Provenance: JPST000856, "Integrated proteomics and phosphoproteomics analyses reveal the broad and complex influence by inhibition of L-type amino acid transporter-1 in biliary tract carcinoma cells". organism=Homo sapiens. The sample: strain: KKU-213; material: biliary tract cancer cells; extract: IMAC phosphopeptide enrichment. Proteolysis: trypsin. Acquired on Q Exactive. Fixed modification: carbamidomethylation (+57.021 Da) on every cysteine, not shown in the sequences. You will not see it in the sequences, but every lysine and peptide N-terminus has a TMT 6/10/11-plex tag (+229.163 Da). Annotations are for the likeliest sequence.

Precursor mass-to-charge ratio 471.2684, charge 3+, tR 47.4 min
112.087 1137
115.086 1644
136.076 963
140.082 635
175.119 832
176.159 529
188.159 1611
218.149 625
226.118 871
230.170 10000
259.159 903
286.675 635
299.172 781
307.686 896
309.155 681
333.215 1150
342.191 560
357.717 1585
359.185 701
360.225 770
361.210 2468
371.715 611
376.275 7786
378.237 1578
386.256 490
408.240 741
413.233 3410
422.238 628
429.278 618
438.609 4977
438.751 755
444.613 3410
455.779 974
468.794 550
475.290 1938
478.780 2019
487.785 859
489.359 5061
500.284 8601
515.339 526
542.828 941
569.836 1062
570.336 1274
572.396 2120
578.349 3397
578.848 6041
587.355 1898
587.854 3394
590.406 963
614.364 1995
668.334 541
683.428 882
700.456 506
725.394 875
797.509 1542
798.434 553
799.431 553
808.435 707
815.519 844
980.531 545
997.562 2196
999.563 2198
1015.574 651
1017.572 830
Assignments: y_1 +K at 376.275, y_2 +L at 489.359, y_4 +QT(+79.97) at 798.434, b_1 +M at 361.210, b_2(2+) +R at 259.159, b_3 +P at 614.364, b_3(2+) at 307.686, b_4(2+) +Q at 371.715, y_3-H3PO4 at 572.396, y_4-H3PO4 at 700.456, y_5-H3PO4 at 797.509, b_2-NH3 at 500.284, b_3-NH3(2+) at 299.172, b_4-NH3 at 725.394, b_5-H3PO4(2+) at 413.233, a_1 at 333.215, p-H3PO4(3+) at 438.609, R-NH3 immonium at 112.087, intact tag at 230.170, y_4 13C at 799.431
Match: MRPQT(+79.97)LK
P(correct): 0.99
Other candidates: none
Modified residues: phosphorylation on T5
Monoisotopic mass: 1410.7824 Da
Backbone bonds with an ion: 6 of 6
Protein's organism: Homo sapiens
Measured neutral mass: 1410.783 Da
Residues whose order the peaks leave open: none